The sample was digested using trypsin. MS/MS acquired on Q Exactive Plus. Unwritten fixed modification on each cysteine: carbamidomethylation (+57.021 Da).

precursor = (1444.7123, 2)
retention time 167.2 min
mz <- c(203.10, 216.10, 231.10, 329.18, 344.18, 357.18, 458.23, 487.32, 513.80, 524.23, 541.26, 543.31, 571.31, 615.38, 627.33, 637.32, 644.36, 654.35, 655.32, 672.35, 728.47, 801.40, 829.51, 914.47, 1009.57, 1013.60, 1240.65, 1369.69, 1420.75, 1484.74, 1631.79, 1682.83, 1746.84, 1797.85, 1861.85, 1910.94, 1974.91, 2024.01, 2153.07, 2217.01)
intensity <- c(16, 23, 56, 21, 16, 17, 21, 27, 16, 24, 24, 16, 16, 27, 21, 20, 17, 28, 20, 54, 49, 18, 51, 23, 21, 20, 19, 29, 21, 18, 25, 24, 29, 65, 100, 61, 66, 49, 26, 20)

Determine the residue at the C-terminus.
K, that is, lysine.

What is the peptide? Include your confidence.
TELTNIELLDDFDEYTM(+15.99)TIQQVIK, confident, 99%

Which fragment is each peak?
a(2) = 203.10, int TN = 216.10, b(2) = 231.10, int LTN = 329.18, b(3) = 344.18, int NIE = 357.18, int ELTN = 458.23, y(4) = 487.32, b(5)-18 = 541.26, y(5) = 615.38, a(6) = 644.36, b(6)-18 = 654.35, b(6)-17 = 655.32, b(6) = 672.35, y(6) = 728.47, b(7) = 801.40, y(7) = 829.51, b(8) = 914.47, b(9)-18 = 1009.57, y(9)-64 = 1013.60, y(10) = 1240.65, y(11) = 1369.69, y(12) = 1484.74, y(13) = 1631.79, y(14)-64 = 1682.83, y(14) = 1746.84, y(15)-64 = 1797.85, y(15) = 1861.85, y(16)-64 = 1910.94, y(16) = 1974.91, y(17)-64 = 2024.01, y(18)-64 = 2153.07

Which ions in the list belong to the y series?
y4, y5, y6, y7, y10, y11, y12, y13, y14, y15 and y16.

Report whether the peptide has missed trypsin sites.
It has none.

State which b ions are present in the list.
b2, b3, b6, b7 and b8.